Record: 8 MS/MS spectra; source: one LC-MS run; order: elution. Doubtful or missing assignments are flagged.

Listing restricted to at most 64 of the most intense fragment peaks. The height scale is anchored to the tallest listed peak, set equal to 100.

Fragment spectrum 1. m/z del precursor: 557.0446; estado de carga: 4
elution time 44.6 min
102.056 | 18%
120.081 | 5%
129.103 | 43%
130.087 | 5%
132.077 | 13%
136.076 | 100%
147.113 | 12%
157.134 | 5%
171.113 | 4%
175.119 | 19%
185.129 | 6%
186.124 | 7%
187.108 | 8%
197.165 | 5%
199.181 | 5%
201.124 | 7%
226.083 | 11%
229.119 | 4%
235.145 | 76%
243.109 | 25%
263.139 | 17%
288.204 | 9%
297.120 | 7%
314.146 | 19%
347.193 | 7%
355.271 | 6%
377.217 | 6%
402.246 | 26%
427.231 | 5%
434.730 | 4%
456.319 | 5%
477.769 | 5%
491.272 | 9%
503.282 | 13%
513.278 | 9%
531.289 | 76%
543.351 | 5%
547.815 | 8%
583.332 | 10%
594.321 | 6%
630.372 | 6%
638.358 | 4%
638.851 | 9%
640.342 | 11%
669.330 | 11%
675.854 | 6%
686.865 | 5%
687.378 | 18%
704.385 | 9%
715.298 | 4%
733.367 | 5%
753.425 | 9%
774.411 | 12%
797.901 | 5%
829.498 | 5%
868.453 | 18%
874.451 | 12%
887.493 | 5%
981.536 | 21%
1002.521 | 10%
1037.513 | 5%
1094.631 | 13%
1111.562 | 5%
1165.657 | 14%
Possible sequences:
1) KLLTSSEDYGKDLSGVENLR selected as M+1 | 99%
Modified residues: none | Theoretical neutral mass: 2223.1383 Da | Neutral mass: 2224.149 Da (M+1 peak) | Residues whose order the peaks leave open: K1-L3, S6-E7, G10-K11
Fragment ions:
- 175.119: y1 +R
- 288.204: y2 +L
- 402.246: y3 +N
- 531.289: y4 +E
- 687.378: y6 +GV
- 774.411: y7 +S
- 887.493: y8 +L
- 1002.521: y9 +D
- 594.321: y11^2 +GK
- 675.854: y12^2 +Y
- 733.367: y13^2 +D
- 355.271: b3 +KLL
- 456.319: b4 +T
- 543.351: b5 +S
- 874.451: b8 +SED
- 1037.513: b9 +Y
- 669.330: b12^2 +GKD
- 797.901: b15^2 +LSG
- 513.278: y4-H2O
- 186.124: int. GK
- 201.124: int. LS
- 229.119: int. DL
- 102.056: Imm-E
- 136.076: Imm-Y

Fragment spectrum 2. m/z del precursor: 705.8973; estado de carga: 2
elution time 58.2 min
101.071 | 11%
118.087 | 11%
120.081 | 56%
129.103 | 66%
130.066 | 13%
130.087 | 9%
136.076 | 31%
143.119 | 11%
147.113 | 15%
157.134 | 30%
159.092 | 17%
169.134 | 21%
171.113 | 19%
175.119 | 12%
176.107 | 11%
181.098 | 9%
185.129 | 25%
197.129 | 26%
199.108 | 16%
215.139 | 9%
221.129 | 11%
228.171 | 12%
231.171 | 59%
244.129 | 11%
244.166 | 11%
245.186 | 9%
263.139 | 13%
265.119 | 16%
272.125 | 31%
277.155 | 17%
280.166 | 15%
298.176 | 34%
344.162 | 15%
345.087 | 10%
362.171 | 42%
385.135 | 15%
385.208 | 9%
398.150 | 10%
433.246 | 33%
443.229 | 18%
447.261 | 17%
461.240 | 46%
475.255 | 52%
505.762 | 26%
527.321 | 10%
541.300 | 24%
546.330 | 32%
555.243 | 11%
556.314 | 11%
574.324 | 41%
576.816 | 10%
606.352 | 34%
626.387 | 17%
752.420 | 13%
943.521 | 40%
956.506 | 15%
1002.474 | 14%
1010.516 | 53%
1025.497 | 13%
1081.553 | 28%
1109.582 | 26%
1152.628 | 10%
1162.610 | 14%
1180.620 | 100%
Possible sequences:
1) VKVEGLGPDDVAIV | 90%
Modified residues: none | Theoretical neutral mass: 1409.7766 Da | Precursor error: +2.4 ppm | Neutral mass: 1409.780 Da | Residues whose order the peaks leave open: V1-K2, V3-L6, G7-D10
Fragment ions:
- 118.087: y1 +V
- 231.171: y2 +I
- 228.171: b2 +VK
- 626.387: b6
- 1010.516: b10
- 505.762: b10^2
- 1109.582: b11 +V
- 1180.620: b12 +A
- 1162.610: b12-H2O
- 1152.628: a12
- 385.135: int. GPDD

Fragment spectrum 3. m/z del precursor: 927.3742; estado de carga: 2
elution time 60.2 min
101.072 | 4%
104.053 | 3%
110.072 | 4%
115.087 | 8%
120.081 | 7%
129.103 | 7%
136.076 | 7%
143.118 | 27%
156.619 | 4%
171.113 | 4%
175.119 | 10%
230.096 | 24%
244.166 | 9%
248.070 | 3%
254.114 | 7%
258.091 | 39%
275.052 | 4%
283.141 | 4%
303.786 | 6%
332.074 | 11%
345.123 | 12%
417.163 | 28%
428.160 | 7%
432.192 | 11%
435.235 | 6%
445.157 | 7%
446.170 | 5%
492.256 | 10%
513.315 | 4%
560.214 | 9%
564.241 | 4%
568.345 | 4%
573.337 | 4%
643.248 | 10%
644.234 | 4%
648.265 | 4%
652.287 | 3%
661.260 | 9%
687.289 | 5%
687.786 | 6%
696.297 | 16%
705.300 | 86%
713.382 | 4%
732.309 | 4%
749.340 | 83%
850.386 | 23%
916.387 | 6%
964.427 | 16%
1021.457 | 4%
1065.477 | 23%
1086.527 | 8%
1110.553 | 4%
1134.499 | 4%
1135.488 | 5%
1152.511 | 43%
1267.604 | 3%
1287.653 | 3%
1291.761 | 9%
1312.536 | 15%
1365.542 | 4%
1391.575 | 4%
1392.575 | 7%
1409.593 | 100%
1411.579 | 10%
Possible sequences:
1) C(pyrocam)MGIPC(cam)STNTPC(cam)GPYR | 75%
Neutral mass: 1852.734 Da
Fragment ions:
- 175.119: y1 +R
- 435.235: y3 +PY
- 492.256: y4 +G
- 652.287: y5 +C(cam)
- 749.340: y6 +P
- 850.386: y7 +T
- 964.427: y8 +N
- 1065.477: y9 +T
- 1152.511: y10 +S
- 1312.536: y11 +C(cam)
- 1409.593: y12 +P
- 705.300: y12^2
- 275.052: b2 +C(pyrocam)M
- 332.074: b3 +G
- 445.157: b4 +I
- 732.309: y6-NH3
- 1134.499: y10-H2O
- 1135.488: y10-NH3
- 648.265: y11-NH3^2
- 1391.575: y12-H2O
- 1392.575: y12-NH3
- 696.297: y12-H2O^2
- 417.163: a4
- 143.118: int. GI-CO
- 171.113: int. GI
- 230.096: int. PC(cam)-CO
- 248.070: int. C(cam)S
- 258.091: int. PC(cam)
- 345.123: int. PC(cam)S
- 446.170: int. PC(cam)ST
- 560.214: int. PC(cam)STN
- 661.260: int. PC(cam)STNT
- 104.053: Imm-M
- 136.076: Imm-Y

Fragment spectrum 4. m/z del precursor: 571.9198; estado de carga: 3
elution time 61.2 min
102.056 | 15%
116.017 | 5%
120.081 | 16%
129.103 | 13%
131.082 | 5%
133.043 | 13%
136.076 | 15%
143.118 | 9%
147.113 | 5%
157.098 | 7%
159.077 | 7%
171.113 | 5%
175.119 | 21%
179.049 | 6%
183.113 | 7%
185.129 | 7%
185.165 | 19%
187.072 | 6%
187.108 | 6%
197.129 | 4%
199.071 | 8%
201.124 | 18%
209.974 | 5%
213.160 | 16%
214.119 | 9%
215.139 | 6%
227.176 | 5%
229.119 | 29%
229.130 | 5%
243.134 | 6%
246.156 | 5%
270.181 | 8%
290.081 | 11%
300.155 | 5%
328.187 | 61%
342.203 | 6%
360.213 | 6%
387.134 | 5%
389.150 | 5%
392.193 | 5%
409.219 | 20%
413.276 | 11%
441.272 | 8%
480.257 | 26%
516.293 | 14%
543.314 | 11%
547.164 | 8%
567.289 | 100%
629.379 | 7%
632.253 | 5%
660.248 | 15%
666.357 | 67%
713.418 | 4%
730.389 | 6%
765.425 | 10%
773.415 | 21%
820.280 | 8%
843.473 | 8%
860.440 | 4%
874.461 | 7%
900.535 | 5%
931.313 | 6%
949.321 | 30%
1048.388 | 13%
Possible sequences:
1) C(pyrocam)KDC(cam)LC(cam)EVVSAYAR | 70%
Neutral mass: 1712.738 Da
Fragment ions:
- 175.119: y1 +R
- 246.156: y2 +A
- 409.219: y3 +Y
- 480.257: y4 +A
- 567.289: y5 +S
- 666.357: y6 +V
- 765.425: y7 +V
- 387.134: b3 +C(pyrocam)KD
- 547.164: b4 +C(cam)
- 660.248: b5 +L
- 820.280: b6 +C(cam)
- 949.321: b7 +E
- 1048.388: b8 +V
- 229.130: y2-NH3
- 392.193: y3-NH3
- 931.313: b7-H2O
- 116.017: a1
- 632.253: a5
- 131.082: int. SA-CO
- 159.077: int. SA
- 187.108: int. VS
- 201.124: int. EV-CO
- 229.119: int. EV
- 290.081: int. C(cam)E
- 328.187: int. EVV
- 389.150: int. DC(cam)L
- 102.056: Imm-E
- 133.043: Imm-C(cam)
- 136.076: Imm-Y

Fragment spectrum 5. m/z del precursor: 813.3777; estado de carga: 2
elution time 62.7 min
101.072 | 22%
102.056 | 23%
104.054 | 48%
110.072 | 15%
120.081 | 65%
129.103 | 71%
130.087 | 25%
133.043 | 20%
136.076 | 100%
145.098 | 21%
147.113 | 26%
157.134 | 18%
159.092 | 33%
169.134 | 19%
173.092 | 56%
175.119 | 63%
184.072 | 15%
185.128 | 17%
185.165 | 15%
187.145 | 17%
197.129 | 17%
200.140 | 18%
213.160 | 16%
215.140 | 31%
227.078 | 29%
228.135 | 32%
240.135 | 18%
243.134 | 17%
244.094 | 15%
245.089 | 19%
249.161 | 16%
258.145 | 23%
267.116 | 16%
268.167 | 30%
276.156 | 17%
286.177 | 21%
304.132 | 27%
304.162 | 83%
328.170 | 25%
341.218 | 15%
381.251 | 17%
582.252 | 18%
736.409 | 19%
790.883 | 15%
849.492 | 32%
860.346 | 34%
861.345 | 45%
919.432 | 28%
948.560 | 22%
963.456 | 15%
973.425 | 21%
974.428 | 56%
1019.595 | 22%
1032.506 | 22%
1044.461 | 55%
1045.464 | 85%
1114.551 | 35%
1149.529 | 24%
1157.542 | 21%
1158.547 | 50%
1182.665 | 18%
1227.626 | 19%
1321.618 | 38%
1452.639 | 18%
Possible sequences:
1) TAMYLALYDYDER selected as M+2 | 99%
Modified residues: none | Theoretical neutral mass: 1622.7287 Da | Neutral mass: 1624.741 Da (M+2 peak) | Residues whose order the peaks leave open: T1-A2, Y8-D9, Y10-D11
Fragment ions:
- 175.119: y1 +R
- 304.162: y2 +E
- 582.252: y4 +YD
- 860.346: y6 +YD
- 973.425: y7 +L
- 1044.461: y8 +A
- 1157.542: y9 +L
- 173.092: b2 +TA
- 304.132: b3 +M
- 145.098: a2
- 102.056: Imm-E
- 104.054: Imm-M
- 136.076: Imm-Y
- 861.345: y6 13C
- 974.428: y7 13C
- 1045.464: y8 13C
- 1158.547: y9 13C

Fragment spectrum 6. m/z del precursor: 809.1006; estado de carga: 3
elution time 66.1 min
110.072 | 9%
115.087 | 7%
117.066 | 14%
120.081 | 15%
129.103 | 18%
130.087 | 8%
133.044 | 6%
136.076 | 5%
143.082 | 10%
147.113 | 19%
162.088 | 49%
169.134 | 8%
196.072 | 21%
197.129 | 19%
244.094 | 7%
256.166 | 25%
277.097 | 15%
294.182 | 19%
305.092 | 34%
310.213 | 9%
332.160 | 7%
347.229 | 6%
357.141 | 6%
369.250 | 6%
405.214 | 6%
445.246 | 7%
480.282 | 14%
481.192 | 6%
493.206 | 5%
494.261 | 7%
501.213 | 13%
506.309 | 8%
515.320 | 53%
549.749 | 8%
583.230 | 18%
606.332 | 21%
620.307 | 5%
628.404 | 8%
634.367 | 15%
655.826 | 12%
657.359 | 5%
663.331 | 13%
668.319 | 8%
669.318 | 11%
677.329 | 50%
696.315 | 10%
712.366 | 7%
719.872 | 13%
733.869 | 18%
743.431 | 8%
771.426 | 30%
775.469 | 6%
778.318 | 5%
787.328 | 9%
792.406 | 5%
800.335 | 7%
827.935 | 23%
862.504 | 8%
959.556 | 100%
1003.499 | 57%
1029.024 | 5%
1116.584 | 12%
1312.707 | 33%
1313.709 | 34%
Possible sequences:
1) (carb)-VILHQHPPC(cam)NNIPSFLPASLK | 85%
Modified residues: carbamylation on the N-terminus and carbamidomethylation on C9 | Theoretical neutral mass: 2424.2736 Da | Precursor error: +2.6 ppm | Neutral mass: 2424.280 Da | Residues whose order the peaks leave open: P7-N10, P17-A18, S19-L20
Fragment ions:
- 147.113: y1 +K
- 347.229: y3 +SL
- 515.320: y5 +PA
- 628.404: y6 +L
- 775.469: y7 +F
- 862.504: y8 +S
- 959.556: y9 +P
- 480.282: y9^2
- 827.935: y15^2
- 1029.024: y18^2 +HQH
- 143.082: b1 +(carb)-V
- 256.166: b2 +I
- 369.250: b3 +L
- 506.309: b4 +H
- 634.367: b5 +Q
- 771.426: b6 +H
- 620.307: b10^2
- 677.329: b11^2 +N
- 733.869: b12^2 +I
- 129.103: y1-H2O
- 130.087: y1-NH3
- 668.319: b11-H2O^2
- 115.087: a1
- 743.431: a6
- 332.160: int. PSF
- 445.246: int. IPSF
- 583.230: int. PPC(cam)NN
- 696.315: int. PPC(cam)NNI
- 110.072: Imm-H
- 120.081: Imm-F
- 133.044: Imm-C(cam)

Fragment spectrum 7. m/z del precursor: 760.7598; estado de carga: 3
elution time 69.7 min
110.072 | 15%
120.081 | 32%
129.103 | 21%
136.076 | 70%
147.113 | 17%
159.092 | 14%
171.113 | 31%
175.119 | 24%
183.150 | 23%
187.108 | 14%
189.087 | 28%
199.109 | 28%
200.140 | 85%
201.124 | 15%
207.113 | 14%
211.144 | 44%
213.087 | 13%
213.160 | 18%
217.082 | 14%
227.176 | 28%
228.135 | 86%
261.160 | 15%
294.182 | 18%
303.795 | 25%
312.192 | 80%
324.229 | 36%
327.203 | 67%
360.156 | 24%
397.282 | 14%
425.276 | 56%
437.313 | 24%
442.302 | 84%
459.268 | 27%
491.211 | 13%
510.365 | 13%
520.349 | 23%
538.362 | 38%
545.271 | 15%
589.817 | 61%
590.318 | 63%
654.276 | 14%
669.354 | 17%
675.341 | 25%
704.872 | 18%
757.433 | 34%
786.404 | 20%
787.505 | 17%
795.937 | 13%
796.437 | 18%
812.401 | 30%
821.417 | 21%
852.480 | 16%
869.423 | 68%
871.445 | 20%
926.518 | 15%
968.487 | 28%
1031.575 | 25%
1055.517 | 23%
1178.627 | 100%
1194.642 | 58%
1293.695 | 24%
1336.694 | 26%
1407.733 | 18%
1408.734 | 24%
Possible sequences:
1) TPLLLVAYAGTPLVGHTDNLGR selected as M+2 | 99%
Modified residues: none | Theoretical neutral mass: 2277.2481 Da | Neutral mass: 2279.258 Da (M+2 peak) | Residues whose order the peaks leave open: T1-P2, A7-Y8, G10-T11, P12-L13, T17-D18, N19-G21
Fragment ions:
- 175.119: y1 +R
- 459.268: y4 +NLG
- 675.341: y6 +TD
- 812.401: y7 +H
- 869.423: y8 +G
- 968.487: y9 +V
- 1178.627: y11 +PL
- 589.817: y11^2
- 1336.694: y13 +GT
- 1407.733: y14 +A
- 821.417: y16^2 +AY
- 199.109: b2 +TP
- 312.192: b3 +L
- 425.276: b4 +L
- 538.362: b5 +L
- 1031.575: y20-H2O^2
- 294.182: b3-H2O
- 520.349: b5-H2O
- 171.113: a2
- 397.282: a4
- 510.365: a5
- 183.150: int. PL-CO
- 189.087: int. TD-CO
- 200.140: int. NL-CO
- 211.144: int. PL
- 213.160: int. LV
- 217.082: int. TD
- 227.176: int. LL
- 228.135: int. NL
- 324.229: int. PLL
- 437.313: int. PLLL
- 110.072: Imm-H
- 136.076: Imm-Y
- 590.318: y11^2 13C
- 1408.734: y14 13C

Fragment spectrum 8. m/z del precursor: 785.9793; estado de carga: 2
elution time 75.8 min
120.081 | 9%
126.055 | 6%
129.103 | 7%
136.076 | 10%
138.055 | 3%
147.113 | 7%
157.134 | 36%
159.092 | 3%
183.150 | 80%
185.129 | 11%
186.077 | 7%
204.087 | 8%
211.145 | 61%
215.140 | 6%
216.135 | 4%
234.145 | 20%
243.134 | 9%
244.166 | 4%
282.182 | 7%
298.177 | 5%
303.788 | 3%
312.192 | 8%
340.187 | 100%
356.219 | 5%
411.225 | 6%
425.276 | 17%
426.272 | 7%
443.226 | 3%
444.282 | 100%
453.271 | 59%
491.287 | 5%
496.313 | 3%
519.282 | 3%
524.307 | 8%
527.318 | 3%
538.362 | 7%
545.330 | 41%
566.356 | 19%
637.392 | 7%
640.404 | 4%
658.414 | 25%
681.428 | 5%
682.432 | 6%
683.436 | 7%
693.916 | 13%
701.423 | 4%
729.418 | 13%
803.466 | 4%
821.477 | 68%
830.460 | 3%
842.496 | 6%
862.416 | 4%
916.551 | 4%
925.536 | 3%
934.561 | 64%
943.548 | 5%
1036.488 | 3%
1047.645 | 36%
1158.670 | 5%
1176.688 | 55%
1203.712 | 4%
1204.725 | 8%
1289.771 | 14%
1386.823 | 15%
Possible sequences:
1) AIPLEIIYLTPLSK | 99%
Modified residues: none | Theoretical neutral mass: 1569.9382 Da | Precursor error: +3.7 ppm | Neutral mass: 1569.944 Da | Residues whose order the peaks leave open: A1-I2, P11-L12
Fragment ions:
- 147.113: y1 +K
- 234.145: y2 +S
- 444.282: y4 +PL
- 545.330: y5 +T
- 658.414: y6 +L
- 821.477: y7 +Y
- 934.561: y8 +I
- 1047.645: y9 +I
- 1176.688: y10 +E
- 1289.771: y11 +L
- 1386.823: y12 +P
- 693.916: y12^2
- 185.129: b2 +AI
- 282.182: b3 +P
- 524.307: b5 +LE
- 637.392: b6 +I
- 129.103: y1-H2O
- 216.135: y2-H2O
- 426.272: y4-H2O
- 527.318: y5-H2O
- 640.404: y6-H2O
- 803.466: y7-H2O
- 916.551: y8-H2O
- 1158.670: y10-H2O
- 157.134: a2
- 496.313: a5
- 183.150: int. IP-CO
- 211.145: int. IP
- 215.140: int. LT
- 243.134: int. LE
- 298.177: int. PLS
- 312.192: int. LTP
- 340.187: int. PLE
- 356.219: int. LEI
- 425.276: int. LTPL
- 453.271: int. IPLE
- 491.287: int. IYLT
- 519.282: int. EIIY
- 566.356: int. PLEII
- 729.418: int. PLEIIY
- 136.076: Imm-Y

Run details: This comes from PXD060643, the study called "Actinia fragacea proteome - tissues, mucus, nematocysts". This one is from Actinia fragacea. Conditions of this sample: extract: SDT buffer protein extract, trypsin digest. For digestion, trypsin was used. MS2 spectra: HCD, acquired on Q Exactive HF.